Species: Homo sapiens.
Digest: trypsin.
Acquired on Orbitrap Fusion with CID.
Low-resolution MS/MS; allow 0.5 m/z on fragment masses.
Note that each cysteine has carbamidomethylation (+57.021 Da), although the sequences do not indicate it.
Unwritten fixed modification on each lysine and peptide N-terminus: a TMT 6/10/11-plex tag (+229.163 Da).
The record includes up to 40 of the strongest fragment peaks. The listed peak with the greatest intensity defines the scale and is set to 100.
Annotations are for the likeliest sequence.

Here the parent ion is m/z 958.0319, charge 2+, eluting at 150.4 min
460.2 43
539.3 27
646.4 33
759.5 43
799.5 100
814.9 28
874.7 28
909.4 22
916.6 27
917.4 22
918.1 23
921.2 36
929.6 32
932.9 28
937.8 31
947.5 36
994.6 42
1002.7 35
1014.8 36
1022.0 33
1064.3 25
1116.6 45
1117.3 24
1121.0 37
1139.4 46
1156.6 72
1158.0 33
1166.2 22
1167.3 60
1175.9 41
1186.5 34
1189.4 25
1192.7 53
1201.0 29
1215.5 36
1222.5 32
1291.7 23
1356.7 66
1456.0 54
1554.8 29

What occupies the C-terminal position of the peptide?
Residue: lysine (K).

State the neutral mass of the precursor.
That works out to 1914.049 Da: (m/z − 1.00728) × 2.

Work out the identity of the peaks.
460.2 → b2
539.3 → y2
646.4 → b4
759.5 → b5
799.5 → y4
1002.7 → b7
1116.6 → b8
1156.6 → y7
1356.7 → y9
1456.0 → y10
1554.8 → y11

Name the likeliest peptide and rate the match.
MVVSIGWNPYYK
Conf.: near certain, 99%

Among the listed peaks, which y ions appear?
y2, y4, y7, y9, y10 and y11.